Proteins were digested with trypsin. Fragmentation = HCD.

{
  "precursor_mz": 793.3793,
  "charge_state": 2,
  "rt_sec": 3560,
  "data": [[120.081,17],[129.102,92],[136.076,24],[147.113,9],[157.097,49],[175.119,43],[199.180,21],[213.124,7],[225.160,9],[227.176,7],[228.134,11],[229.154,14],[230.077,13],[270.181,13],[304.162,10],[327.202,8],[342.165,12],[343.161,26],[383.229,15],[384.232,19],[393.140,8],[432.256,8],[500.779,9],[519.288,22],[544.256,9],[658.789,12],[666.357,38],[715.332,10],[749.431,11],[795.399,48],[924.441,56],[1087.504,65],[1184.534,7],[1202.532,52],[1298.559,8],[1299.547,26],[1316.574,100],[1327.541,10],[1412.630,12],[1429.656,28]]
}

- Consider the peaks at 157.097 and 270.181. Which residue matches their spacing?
  A difference of 113.084 is observed; it matches leucine or isoleucine (L/I), residue mass 113.084.

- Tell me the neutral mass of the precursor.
  It is 1584.744 Da, since (m/z − 1.00728) × 2 gives that value.

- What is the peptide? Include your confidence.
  {"[Carbamyl]-IINDYEEFSKER": "99%"}

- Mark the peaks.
  120.081 -> imm(F) | 129.102 -> a1 | 136.076 -> imm(Y) | 157.097 -> b1 | 175.119 -> y1 | 228.134 -> internal-IN | 230.077 -> internal-ND | 270.181 -> b2 | 304.162 -> y2 | 343.161 -> internal-IND | 393.140 -> internal-NDY | 432.256 -> y3 | 519.288 -> y4 | 544.256 -> y8++ | 658.789 -> y10++ | 666.357 -> y5 | 715.332 -> y11++ | 795.399 -> y6 | 924.441 -> y7 | 1087.504 -> y8 | 1202.532 -> y9 | 1298.559 -> y10-H2O | 1299.547 -> y10-NH3 | 1316.574 -> y10 | 1412.630 -> y11-NH3 | 1429.656 -> y11